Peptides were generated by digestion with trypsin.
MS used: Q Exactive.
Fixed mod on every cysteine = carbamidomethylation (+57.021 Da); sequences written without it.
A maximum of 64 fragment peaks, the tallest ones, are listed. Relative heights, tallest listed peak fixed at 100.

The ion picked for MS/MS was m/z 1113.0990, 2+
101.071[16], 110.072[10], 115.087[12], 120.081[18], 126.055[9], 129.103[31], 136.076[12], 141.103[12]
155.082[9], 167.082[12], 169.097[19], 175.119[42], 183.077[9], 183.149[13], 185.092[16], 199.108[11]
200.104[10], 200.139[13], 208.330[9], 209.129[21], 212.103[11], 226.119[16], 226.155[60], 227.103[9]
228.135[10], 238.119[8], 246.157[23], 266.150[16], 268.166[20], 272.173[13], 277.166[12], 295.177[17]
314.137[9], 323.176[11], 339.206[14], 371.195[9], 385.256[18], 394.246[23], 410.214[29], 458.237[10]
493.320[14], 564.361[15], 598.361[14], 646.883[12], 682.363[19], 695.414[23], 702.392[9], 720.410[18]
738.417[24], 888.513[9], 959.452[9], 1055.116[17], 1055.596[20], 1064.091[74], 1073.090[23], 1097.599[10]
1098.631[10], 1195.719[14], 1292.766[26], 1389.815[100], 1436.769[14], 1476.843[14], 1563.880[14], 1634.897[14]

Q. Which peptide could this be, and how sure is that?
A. KPS(+79.97)VVASSPPPPITTTSIPIR (99%)

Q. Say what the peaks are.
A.
167.08	int. SP-H2O
175.12	y1
185.09	int. SP
209.13	b2-NH3
226.16	b2
295.18	b3-H3PO4
385.26	y3
394.25	b4-H3PO4
493.32	b5-H3PO4
564.36	b6-H3PO4
598.36	y11²⁺
646.88	y12²⁺
695.41	y13²⁺
738.42	b8-H3PO4
888.51	y8
1195.72	y11
1292.77	y12
1389.82	y13
1476.84	y14
1563.88	y15
1634.90	y16

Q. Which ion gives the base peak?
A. The ion y13 gives the peak at m/z 1389.815; it corresponds to the last 13 residues (PPPPITTTSIPIR), charge 1+.

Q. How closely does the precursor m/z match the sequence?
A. Computed m/z 1113.1007, giving -1.5 ppm error.

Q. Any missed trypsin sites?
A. Missed cleavages: none.

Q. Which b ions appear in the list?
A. b2.